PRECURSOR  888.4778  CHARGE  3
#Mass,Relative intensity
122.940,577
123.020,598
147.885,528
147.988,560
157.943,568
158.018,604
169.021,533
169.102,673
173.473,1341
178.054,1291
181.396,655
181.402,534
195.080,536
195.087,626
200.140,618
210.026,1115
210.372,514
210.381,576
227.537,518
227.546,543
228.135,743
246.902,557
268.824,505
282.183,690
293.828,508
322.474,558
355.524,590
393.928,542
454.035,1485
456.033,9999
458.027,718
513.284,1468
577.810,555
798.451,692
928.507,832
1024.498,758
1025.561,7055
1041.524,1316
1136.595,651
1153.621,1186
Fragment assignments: 928.507 [y10], 1025.561 [y11 +P], 513.284 [y11++], 1153.621 [y12 +Q], 228.135 [b2 +NL], 1041.524 [b10], 1024.498 [b10-NH3], 1136.595 [b11-H2O], 200.140 [a2]
Peptide call: NLGLENETGIIVSAVQPGGPAAMVGIR (weak, 60%) or something unlisted (weak, 40%)

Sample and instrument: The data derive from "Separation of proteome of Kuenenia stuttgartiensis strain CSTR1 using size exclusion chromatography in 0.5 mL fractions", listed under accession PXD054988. The sample under study is from Candidatus Kuenenia stuttgartensis. The sample: run type: fraction series; strain: CSTR1; material: cell extract; extract: size exclusion fraction F4 (0.5 mL); fraction: F4. The proteins had been digested by trypsin. The measurements used Orbitrap Fusion as the mass spectrometer and HCD for fragmentation.